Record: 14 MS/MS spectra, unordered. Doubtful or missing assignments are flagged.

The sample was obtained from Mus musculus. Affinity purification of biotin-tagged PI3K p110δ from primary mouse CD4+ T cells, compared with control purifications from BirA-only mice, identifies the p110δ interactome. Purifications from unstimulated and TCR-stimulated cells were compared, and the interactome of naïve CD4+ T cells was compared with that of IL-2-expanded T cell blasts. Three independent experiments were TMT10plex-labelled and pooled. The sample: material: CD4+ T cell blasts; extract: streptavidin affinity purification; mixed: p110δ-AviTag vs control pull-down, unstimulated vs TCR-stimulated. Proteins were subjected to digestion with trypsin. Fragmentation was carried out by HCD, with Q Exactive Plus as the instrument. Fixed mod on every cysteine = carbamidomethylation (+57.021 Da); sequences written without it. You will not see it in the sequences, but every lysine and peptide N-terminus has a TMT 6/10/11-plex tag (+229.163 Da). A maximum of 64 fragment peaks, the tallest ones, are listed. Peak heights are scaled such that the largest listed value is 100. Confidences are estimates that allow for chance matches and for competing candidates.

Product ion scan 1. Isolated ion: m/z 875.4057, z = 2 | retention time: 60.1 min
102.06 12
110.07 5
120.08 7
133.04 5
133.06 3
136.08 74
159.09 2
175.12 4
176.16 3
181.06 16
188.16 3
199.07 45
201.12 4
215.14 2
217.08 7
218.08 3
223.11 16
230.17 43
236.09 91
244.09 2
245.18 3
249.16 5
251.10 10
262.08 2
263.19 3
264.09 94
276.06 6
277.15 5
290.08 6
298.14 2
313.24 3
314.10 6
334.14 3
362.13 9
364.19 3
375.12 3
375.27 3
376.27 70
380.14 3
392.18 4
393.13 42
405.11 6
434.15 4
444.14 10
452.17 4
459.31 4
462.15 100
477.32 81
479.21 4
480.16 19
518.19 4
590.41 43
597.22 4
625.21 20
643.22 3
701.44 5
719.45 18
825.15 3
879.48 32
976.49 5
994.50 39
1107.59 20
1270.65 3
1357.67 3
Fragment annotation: nothing assigned
Call: not identified

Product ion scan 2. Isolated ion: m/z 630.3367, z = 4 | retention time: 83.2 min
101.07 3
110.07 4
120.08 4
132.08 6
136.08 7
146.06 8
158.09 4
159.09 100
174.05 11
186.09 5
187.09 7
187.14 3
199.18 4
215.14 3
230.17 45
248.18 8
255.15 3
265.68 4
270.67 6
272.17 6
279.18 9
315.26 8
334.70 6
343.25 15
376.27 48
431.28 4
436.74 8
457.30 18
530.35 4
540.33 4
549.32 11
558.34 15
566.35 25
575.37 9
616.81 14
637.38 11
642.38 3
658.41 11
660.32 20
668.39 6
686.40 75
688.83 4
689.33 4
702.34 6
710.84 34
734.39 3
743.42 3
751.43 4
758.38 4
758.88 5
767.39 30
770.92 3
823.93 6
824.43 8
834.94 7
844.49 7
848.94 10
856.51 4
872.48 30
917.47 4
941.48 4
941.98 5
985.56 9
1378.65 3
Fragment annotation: nothing assigned
Call: no reliable match

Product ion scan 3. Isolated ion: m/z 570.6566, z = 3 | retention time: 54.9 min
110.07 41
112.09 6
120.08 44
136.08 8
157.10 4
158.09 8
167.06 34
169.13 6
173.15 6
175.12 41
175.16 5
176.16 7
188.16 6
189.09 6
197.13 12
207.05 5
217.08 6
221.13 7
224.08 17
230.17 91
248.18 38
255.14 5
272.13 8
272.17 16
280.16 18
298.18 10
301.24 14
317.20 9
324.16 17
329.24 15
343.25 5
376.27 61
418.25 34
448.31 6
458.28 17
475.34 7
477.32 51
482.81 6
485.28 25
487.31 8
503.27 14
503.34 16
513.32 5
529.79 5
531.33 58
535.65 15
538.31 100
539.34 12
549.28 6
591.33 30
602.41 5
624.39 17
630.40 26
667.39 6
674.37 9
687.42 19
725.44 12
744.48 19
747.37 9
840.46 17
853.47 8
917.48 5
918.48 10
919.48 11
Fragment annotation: nothing assigned
Call: unidentified

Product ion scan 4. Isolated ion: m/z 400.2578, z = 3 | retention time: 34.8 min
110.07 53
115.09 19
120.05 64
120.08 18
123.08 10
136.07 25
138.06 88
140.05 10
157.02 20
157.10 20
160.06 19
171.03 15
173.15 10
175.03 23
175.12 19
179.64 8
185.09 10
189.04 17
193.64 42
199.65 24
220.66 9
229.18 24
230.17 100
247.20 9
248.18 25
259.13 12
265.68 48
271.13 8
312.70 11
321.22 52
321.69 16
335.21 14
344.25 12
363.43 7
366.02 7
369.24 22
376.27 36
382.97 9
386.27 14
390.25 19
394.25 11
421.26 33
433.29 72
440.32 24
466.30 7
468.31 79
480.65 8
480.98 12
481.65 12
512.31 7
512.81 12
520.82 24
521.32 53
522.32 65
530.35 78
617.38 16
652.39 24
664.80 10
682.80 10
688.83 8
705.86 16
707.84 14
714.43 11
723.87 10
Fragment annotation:
376.27: y1
433.29: y2
530.35: y3
265.68: y3^2
617.38: y4
714.43: y5
386.27: b1
193.64: b1^2
335.21: b4^2
468.31: b2-NH3
652.39: b4-NH3
394.25: p-H2O^3
230.17: tag ion
Call: RVPSPGK
Certainty: 0.95
Formula: C48[13C]8H97N13[15N]2O13
Precursor mass error: -7.0 ppm

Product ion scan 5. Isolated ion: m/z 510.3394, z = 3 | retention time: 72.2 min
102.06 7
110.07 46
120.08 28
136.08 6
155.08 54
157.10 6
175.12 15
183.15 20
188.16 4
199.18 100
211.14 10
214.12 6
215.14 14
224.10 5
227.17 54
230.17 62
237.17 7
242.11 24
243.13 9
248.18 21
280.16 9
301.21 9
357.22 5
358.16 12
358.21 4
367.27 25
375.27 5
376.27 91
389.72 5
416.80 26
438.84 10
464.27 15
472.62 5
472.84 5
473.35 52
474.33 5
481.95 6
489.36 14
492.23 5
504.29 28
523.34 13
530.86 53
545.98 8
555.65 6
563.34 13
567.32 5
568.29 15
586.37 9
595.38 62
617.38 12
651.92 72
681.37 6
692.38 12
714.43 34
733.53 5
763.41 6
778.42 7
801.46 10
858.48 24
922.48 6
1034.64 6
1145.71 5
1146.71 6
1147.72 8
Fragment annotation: nothing assigned
Call: not identified

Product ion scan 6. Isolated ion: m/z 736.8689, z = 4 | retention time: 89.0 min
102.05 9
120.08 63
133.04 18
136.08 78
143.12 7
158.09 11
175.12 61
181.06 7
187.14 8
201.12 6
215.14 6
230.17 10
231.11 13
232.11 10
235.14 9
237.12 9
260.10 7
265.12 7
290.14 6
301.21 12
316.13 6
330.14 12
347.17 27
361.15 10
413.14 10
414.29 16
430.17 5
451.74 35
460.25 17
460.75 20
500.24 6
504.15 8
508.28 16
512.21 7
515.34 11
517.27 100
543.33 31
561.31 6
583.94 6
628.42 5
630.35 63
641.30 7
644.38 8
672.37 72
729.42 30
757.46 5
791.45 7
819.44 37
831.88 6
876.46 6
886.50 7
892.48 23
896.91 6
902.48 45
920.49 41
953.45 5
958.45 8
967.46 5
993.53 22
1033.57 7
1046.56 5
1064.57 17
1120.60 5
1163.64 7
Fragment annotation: nothing assigned
Call: unassigned

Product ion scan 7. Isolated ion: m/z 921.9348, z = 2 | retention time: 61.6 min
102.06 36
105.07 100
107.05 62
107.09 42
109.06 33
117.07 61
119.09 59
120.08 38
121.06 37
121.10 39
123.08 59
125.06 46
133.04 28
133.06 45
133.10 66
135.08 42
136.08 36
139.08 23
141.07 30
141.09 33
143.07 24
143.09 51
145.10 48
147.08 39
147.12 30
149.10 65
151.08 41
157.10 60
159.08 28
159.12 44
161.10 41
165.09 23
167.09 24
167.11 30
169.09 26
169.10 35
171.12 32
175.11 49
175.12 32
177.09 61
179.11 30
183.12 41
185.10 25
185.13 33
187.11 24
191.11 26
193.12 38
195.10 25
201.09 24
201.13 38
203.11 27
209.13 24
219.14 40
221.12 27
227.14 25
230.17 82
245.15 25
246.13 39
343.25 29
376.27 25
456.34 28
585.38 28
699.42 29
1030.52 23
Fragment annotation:
343.25: b1
456.34: b2
585.38: b3
699.42: b4
1030.52: b7
102.06: imm. E
120.08: imm. F
133.04: imm. C(cam)
230.17: tag ion
Call: ILENSEDSSAECLF
Certainty: 0.50
Could also be: something else (prob. 0.50)

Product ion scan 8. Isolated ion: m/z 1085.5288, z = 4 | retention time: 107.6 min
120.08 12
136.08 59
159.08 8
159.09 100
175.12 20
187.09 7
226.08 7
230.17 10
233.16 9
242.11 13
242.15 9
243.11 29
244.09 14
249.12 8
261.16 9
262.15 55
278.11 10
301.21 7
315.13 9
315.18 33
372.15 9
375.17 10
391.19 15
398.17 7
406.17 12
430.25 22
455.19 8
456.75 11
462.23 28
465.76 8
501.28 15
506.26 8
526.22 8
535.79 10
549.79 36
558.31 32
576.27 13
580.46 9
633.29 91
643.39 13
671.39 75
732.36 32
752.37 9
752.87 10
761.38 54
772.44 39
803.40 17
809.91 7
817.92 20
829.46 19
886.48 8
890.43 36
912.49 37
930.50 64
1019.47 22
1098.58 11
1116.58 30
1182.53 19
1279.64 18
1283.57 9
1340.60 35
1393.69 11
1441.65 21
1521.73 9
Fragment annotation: nothing assigned
Call: unidentified

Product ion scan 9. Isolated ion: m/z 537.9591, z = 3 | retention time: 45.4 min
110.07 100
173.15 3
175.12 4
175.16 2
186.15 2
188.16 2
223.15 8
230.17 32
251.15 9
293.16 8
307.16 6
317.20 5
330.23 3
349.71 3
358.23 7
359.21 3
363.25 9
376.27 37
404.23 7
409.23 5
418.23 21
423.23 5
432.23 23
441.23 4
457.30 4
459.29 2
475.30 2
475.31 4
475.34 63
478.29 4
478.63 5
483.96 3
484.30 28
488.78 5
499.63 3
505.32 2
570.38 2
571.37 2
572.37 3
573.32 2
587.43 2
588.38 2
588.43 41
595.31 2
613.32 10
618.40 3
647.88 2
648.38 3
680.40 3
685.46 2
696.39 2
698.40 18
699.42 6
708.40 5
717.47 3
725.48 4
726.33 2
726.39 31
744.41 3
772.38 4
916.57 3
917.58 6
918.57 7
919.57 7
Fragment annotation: nothing assigned
Call: no confident match

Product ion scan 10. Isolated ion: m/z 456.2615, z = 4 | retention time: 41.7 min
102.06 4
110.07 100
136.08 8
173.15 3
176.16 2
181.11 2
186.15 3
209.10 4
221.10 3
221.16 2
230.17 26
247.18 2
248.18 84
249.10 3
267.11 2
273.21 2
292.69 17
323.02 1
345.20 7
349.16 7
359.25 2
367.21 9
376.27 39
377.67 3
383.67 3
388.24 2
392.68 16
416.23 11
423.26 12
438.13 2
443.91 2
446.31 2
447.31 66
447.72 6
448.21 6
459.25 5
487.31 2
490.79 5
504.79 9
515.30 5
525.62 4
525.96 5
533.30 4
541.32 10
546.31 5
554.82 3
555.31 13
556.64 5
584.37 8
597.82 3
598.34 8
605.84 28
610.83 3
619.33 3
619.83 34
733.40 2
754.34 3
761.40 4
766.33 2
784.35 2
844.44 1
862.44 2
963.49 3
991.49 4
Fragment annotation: nothing assigned
Call: unknown

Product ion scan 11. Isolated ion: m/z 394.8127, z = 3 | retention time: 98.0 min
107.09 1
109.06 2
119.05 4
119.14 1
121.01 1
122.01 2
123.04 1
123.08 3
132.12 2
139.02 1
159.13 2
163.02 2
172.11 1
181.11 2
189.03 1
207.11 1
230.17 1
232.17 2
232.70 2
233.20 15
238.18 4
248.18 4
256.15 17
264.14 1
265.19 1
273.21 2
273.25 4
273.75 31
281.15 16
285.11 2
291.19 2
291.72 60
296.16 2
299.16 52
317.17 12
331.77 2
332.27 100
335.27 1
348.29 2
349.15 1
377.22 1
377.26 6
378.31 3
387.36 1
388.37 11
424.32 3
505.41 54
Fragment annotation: nothing assigned
Call: none found

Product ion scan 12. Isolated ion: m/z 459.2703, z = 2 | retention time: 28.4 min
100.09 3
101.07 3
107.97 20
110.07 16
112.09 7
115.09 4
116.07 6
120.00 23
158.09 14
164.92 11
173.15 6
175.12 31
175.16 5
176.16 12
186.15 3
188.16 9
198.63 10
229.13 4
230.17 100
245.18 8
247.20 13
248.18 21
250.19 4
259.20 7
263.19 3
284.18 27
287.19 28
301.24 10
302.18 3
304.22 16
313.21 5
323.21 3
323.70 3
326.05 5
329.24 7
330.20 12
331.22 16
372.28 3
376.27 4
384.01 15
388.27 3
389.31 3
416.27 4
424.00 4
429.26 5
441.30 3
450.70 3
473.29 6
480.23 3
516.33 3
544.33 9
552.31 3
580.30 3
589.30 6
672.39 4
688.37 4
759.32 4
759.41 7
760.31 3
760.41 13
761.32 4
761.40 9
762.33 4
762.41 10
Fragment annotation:
175.12: y1
589.30: y6
329.24: b1
416.27: b2
473.29: b3
544.33: b4
672.39: b5
158.09: y1-NH3
229.13: y2-NH3
301.24: a1
388.27: a2
516.33: a4
101.07: imm. Q
112.09: imm. R-NH3
230.17: tag ion
Call: VSGAQAR
Certainty: 0.75
Could also be: something else (prob. 0.25)

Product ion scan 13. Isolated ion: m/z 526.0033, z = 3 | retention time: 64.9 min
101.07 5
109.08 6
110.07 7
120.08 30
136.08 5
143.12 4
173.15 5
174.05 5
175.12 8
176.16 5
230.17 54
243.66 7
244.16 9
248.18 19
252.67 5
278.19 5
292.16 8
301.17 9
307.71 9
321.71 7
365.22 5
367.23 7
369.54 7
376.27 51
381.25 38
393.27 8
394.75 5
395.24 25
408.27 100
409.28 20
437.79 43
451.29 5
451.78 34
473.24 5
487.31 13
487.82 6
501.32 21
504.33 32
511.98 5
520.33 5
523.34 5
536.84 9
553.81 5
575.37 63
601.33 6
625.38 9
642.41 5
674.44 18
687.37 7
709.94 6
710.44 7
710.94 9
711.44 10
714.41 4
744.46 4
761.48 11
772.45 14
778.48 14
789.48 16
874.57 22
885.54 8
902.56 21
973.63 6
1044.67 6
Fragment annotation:
376.27: y1
504.33: y2
252.67: y2^2
674.44: y4
789.48: y5
395.24: y5^2
902.56: b4
451.78: b4^2
487.31: b5^2
536.84: b6^2
244.16: y2-NH3^2
772.45: y5-NH3
885.54: b4-NH3
874.57: a4
520.33: p-NH3^3
101.07: imm. Q
230.17: tag ion
Call: TVKDAVQK
Certainty: 0.50
Could also be: something else (prob. 0.50)

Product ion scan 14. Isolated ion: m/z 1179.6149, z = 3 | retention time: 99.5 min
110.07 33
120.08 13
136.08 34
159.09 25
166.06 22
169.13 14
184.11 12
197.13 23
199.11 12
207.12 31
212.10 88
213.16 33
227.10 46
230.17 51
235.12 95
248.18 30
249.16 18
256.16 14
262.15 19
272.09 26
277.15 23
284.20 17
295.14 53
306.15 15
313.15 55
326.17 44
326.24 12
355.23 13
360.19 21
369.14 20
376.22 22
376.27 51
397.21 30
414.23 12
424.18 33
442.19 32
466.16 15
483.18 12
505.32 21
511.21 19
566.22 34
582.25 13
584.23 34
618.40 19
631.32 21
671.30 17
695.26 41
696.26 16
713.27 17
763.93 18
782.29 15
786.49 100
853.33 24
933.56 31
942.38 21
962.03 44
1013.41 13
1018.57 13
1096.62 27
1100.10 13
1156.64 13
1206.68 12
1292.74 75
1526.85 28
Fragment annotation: nothing assigned
Call: not identified